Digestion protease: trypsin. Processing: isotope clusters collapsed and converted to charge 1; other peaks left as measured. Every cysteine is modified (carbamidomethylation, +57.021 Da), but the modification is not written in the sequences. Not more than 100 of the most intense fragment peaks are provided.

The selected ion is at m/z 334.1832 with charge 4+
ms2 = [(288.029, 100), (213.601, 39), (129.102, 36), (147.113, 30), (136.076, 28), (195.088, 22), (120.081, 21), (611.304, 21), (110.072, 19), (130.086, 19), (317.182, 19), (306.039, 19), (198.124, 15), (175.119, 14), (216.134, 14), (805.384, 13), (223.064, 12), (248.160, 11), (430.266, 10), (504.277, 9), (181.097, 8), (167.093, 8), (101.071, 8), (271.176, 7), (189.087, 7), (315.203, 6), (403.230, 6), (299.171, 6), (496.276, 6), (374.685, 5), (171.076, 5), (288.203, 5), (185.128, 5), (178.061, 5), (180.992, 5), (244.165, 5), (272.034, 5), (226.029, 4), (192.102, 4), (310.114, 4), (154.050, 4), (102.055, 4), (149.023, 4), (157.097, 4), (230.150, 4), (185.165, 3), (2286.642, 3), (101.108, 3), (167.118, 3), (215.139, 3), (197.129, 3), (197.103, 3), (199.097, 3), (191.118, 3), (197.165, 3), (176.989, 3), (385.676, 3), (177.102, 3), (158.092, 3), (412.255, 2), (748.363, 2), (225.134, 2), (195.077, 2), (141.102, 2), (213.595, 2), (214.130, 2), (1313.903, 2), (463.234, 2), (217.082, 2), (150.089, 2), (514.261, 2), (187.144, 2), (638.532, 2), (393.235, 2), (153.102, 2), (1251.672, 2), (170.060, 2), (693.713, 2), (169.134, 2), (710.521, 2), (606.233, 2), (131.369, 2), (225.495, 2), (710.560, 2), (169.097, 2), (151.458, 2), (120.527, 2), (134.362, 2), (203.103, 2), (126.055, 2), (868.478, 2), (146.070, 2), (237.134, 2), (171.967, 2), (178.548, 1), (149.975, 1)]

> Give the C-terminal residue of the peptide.
K, lysine.

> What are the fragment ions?
- y(1) +K, 147.11
- y(2) +T, 248.16
- y(4) +TF, 496.28
- y(5) +D, 611.30
- y(6) +H, 748.36
- y(6)^2+, 374.69
- y(7) +G, 805.38
- b(2) +KS, 216.13
- b(3) +T, 317.18
- b(4) +L, 430.27
- y(1)-18, 129.10
- y(1)-17, 130.09
- y(2)-18, 230.15
- b(2)-18, 198.12
- b(3)-18, 299.17
- b(3)-18^2+, 150.09
- b(4)-18, 412.26
- a(1), 101.11
- internal GHD, 310.11
- imm H, 110.07
- imm F, 120.08

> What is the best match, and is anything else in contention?
KSTLVGHDTFTK, firm

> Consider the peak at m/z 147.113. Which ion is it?
The peak at m/z 147.113 comes from y(1), that is, the last residue (K), charge 1+.

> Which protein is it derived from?
Streptavidin (P22629, Streptomyces avidinii), residues 145 to 156.

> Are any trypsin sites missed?
1 (after K1).